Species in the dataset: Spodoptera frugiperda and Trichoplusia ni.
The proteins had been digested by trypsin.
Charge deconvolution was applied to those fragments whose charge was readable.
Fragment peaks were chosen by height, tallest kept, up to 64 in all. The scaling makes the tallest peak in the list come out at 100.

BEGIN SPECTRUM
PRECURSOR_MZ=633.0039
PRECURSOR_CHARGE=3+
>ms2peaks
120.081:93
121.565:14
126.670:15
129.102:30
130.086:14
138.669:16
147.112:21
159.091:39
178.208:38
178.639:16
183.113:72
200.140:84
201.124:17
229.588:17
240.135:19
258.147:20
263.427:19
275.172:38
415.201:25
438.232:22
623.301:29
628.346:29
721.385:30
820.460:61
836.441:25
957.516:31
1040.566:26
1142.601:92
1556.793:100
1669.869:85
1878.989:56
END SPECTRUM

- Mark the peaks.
  147.112 y1 | 275.172 y2 | 820.460 y7 | 957.516 y8 | 1142.601 y10 | 628.346 y11^2+ | 721.385 y12^2+ | 1556.793 y13 | 1669.869 y14 | 129.102 y1-H2O | 130.086 y1-NH3 | 258.147 y2-NH3 | 438.232 b4-H2O | 623.301 b11-H2O^2+ | 200.140 a2 | 415.201 int(LDW) | 120.081 imm(F) | 159.091 imm(W)

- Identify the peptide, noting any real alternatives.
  {"QVLDWLANHGEVFLQK": "high"}

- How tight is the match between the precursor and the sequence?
  That is an error of +0.3 ppm, since the calculated m/z is 633.0037.

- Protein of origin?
  Kalirin isoform X1 (LOC118282267, A0A9R0ETS4, Spodoptera frugiperda), residues 550 to 565; it is shared, with other genes numbering 2.